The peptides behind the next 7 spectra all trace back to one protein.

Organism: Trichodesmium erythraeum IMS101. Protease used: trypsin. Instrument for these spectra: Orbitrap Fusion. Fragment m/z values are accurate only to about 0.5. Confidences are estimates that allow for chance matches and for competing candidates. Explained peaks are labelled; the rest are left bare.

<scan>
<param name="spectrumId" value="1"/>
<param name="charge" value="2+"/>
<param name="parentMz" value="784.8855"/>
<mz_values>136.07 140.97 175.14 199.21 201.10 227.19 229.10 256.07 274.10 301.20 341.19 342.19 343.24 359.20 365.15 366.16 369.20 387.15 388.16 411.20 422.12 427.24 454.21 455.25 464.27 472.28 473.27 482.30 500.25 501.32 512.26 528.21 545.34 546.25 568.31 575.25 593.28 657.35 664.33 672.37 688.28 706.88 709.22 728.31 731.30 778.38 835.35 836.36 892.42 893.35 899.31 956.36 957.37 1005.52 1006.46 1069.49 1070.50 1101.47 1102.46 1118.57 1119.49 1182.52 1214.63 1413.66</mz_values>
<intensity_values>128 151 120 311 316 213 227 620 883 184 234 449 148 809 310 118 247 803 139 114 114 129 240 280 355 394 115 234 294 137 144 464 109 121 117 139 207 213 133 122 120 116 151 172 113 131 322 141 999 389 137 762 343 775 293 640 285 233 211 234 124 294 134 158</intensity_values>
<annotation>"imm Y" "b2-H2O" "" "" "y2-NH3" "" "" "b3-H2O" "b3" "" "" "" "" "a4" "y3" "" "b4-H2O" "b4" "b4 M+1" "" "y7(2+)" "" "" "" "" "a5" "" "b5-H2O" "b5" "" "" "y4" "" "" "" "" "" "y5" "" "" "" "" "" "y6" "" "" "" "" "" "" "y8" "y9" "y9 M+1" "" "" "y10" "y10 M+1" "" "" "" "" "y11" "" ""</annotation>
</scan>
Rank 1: GTDIILGGNAEYM(+15.99)AK - high

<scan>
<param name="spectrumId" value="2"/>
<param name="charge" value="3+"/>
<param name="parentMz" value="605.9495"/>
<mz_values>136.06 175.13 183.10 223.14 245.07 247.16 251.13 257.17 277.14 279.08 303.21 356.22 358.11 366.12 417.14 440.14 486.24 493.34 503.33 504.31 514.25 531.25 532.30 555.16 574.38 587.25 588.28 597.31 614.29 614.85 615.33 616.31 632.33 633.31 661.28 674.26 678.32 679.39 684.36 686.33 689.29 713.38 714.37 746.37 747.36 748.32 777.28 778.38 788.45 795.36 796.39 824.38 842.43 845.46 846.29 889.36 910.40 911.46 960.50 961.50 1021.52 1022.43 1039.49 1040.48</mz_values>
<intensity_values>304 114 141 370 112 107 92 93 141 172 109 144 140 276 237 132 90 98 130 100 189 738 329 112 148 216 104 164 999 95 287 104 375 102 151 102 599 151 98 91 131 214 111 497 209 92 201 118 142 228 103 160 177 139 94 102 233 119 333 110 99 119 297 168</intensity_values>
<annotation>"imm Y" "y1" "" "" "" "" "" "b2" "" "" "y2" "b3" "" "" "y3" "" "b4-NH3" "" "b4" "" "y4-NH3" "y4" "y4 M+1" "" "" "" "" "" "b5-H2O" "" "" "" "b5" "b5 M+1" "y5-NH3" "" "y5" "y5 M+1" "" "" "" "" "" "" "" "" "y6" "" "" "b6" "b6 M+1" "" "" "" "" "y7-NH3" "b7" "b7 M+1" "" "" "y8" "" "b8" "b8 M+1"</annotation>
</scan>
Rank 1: KQVFEYDEVM(+15.99)NNQR - high

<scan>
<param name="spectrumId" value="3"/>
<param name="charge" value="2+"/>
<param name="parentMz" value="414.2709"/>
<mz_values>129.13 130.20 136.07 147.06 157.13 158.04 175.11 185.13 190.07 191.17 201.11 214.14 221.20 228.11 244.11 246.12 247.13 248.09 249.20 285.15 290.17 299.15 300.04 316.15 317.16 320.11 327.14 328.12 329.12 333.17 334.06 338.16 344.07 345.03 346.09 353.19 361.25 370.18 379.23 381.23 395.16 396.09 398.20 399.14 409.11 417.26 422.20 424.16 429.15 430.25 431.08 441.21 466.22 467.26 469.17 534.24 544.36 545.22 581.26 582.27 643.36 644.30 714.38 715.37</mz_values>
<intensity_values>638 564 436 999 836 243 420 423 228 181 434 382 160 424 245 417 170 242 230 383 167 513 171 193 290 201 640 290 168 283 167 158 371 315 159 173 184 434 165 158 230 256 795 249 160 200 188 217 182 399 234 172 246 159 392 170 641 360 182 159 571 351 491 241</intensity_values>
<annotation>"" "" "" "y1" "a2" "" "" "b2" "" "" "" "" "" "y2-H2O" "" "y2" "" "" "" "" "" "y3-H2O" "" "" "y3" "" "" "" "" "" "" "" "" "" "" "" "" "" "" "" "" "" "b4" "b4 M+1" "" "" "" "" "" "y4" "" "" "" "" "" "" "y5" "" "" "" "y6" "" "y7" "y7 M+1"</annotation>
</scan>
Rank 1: LAVNLAVK - high

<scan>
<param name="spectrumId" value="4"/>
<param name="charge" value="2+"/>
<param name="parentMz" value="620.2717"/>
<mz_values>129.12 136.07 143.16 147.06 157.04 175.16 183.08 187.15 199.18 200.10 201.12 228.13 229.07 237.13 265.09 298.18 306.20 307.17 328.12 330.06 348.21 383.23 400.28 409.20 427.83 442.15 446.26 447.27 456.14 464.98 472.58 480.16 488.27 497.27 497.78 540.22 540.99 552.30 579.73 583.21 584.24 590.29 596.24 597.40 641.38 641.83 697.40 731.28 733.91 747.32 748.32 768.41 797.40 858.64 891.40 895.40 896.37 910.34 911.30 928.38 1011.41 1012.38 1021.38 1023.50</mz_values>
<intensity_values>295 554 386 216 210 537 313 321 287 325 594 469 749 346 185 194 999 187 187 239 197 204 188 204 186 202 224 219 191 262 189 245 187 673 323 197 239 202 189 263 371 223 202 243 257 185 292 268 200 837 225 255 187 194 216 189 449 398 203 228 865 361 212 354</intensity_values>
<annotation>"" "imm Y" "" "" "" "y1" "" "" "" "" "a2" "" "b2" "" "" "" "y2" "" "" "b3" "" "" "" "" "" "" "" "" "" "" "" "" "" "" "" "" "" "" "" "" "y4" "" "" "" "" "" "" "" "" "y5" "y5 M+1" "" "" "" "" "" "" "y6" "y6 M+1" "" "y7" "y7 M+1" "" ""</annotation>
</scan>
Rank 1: VETYYYDMR - high

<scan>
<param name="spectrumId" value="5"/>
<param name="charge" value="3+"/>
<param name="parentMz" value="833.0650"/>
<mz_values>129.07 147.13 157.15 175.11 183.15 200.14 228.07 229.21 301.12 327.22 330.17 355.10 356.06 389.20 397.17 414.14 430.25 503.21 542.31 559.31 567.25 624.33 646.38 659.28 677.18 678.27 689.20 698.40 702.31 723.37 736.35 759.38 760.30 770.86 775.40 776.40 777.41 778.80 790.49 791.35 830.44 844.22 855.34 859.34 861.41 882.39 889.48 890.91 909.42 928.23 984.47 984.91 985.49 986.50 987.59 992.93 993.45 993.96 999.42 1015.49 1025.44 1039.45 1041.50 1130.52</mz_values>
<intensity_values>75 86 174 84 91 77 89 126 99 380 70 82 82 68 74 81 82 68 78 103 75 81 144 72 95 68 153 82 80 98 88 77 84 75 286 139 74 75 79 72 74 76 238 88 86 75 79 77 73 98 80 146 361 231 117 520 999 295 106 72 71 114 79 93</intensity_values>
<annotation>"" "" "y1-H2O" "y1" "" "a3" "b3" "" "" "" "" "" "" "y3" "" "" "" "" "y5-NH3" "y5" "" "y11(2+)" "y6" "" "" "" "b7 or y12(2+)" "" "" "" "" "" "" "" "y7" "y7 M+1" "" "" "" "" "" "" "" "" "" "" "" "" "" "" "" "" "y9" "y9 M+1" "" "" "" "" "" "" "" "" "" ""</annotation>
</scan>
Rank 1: VAGMMQAFGVEEDM(+15.99)PIESGLLTR - fairly high / VAGMM(+15.99)QAFGVEEDMPIESGLLTR - very low / VAGM(+15.99)MQAFGVEEDMPIESGLLTR - very low
The site of the modification is ambiguous.

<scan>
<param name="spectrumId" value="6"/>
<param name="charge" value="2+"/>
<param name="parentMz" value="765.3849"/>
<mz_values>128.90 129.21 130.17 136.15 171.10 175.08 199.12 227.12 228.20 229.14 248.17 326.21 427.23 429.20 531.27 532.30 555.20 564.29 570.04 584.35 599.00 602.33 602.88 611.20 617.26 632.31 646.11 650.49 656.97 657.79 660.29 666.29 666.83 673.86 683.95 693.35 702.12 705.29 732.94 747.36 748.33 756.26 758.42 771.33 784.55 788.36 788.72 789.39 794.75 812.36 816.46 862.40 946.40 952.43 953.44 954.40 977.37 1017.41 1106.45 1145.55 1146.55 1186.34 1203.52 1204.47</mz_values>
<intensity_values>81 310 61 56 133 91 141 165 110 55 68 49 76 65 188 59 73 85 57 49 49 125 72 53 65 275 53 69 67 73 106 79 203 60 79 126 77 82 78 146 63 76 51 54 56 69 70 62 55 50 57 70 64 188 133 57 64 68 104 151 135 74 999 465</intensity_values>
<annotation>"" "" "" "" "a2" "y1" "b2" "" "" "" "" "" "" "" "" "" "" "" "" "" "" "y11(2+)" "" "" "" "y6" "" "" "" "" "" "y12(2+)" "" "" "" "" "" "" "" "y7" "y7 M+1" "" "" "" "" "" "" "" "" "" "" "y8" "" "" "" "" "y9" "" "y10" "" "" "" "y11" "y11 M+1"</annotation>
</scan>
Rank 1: VVKPEDDDGLGMVR - high

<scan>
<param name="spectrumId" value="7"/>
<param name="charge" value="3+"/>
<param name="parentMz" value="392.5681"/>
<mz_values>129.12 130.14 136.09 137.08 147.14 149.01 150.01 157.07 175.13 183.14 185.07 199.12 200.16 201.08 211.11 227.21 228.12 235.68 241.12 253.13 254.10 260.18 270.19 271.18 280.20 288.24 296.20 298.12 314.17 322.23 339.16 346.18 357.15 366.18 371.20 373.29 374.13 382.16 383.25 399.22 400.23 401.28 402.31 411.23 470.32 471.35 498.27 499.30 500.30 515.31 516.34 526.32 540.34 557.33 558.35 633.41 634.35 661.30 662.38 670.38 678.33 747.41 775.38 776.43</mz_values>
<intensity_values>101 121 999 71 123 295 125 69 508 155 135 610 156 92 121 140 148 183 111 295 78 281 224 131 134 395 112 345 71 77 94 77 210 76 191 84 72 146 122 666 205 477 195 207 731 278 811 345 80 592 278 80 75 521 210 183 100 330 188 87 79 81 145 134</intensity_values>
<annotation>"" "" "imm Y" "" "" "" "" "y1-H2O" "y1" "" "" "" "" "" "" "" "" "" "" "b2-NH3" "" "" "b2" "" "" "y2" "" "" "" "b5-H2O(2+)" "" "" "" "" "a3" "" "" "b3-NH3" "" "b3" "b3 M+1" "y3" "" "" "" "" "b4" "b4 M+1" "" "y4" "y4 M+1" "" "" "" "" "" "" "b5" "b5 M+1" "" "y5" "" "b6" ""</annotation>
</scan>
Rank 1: LREVYNLIR - high

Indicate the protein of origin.
Protein translocase subunit SecA (secA, Q10VW7).

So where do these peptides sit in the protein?
GTDIILGGNAEYMAK (497-511), VVKPEDDDGLGMVR (522-535), LAVNLAVK (578-585), LREVYNLIR (618-626), VAGMMQAFGVEEDMPIESGLLTR (695-717), VETYYYDMR (726-734), KQVFEYDEVMNNQR (735-748).

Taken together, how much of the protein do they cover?
Coverage 10% (92/936 residues).